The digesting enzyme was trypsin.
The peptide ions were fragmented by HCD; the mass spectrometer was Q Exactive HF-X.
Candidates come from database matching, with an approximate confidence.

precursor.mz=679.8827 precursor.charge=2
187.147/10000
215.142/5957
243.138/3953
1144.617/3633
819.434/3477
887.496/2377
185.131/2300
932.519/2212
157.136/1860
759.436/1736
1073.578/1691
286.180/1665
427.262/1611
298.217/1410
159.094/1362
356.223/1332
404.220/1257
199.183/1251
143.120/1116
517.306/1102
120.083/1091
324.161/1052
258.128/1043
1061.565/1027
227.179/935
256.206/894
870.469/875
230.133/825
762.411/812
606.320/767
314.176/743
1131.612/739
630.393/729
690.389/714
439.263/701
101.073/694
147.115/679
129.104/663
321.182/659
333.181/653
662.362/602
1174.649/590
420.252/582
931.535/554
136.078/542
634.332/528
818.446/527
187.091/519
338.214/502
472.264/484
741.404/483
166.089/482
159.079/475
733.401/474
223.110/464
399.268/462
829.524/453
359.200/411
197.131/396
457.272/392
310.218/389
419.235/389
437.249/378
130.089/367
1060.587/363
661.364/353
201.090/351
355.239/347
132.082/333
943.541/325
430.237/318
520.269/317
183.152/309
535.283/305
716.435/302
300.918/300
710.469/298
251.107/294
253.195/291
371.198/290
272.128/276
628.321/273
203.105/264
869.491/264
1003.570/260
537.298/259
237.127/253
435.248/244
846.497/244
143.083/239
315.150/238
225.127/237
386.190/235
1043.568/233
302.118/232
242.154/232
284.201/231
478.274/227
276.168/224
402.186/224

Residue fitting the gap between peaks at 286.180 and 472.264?
Observed 186.084, residue mass 186.079, matched to tryptophan (W).

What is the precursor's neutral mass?
Subtract 1.00728 from the m/z and multiply the result by 2: 1357.751 Da.

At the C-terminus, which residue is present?
Lysine, symbol K.

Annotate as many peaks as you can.
101.073 = immonium Q, 129.104 = y1-H2O+, 130.089 = y1-NH3+, 147.115 = y1+, 159.094 = immonium W, 187.147 = a2+, 197.131 = b2-H2O+, 199.183 = internal IL-CO, 215.142 = b2+, 225.127 = internal EI-H2O, 227.179 = internal IL, 230.133 = internal AW-CO, 242.154 = internal LAG, 243.138 = internal EI, 258.128 = internal AW, 286.180 = b3+, 315.150 = internal WQ, 333.181 = y3+, 338.214 = internal EIL-H2O, 355.239 = internal ILAG, 356.223 = internal EIL, 371.198 = internal QEI, 386.190 = internal AWQ, 404.220 = y4+, 435.248 = y8-H2O++, 472.264 = b4+, 517.306 = y5+, 537.298 = y9++, 630.393 = y6+, 759.436 = y7+, 869.491 = y8-H2O+, 870.469 = y8-NH3+, 887.496 = y8+, 1073.578 = y9+, 1144.617 = y10+

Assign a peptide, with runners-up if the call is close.
1. TIAWQEILAGEK	firm
Further peaks fit a co-eluting peptide: AILELGGVADVSSK (2+, m/z 679.89): 185.131 = b2+, 298.217 = b3+, 321.182 = y3+, 420.252 = y4+, 427.262 = b4+, 535.283 = y5+, 606.320 = y6+, 762.411 = y8+, 819.434 = y9+, 932.519 = y10+, 1061.565 = y11+, 1174.649 = y12+